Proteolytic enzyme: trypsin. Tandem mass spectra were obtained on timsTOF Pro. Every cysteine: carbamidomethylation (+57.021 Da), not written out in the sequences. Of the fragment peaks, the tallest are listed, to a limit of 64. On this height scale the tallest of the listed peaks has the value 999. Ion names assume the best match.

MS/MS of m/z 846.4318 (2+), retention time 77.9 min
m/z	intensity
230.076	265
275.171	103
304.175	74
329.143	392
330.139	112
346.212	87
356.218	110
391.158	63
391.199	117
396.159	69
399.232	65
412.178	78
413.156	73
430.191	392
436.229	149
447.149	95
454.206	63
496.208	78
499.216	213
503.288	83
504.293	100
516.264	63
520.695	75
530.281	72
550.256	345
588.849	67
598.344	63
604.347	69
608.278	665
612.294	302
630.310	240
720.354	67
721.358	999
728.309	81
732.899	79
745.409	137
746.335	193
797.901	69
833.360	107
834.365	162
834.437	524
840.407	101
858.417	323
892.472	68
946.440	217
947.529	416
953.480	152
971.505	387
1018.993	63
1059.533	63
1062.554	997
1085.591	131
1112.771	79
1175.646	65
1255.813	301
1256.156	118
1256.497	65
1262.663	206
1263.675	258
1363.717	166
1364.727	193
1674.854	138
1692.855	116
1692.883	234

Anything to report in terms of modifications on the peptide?
Negative.

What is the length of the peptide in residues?
15 residues.

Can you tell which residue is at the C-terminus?
The residue is arginine (R).

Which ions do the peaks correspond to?
436.229 (y(3)); 608.278 (y(5)); 721.358 (y(6)); 834.437 (y(7)); 947.529 (y(8)); 1062.554 (y(9)); 1175.646 (y(10)); 1262.663 (y(11)); 1363.717 (y(12)); 230.076 (b(2)); 329.143 (b(3)); 430.191 (b(4)); 630.310 (b(6)); 858.417 (b(8)); 971.505 (b(9)); 304.175 (y(2)-H2O); 412.178 (b(4)-H2O); 499.216 (b(5)-H2O); 612.294 (b(6)-H2O); 728.309 (b(7)-NH3); 840.407 (b(8)-H2O); 953.480 (b(9)-H2O); 1263.675 (y(11) isotope); 1364.727 (y(12) isotope)

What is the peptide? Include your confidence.
1) NDVTSLDIILGDNFR (confidence 99%)

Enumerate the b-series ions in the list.
b2, b3, b4, b6, b8 and b9.

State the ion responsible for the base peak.
The ion y(6) gives the peak at m/z 721.358; it corresponds to the last 6 residues (LGDNFR), charge 1+.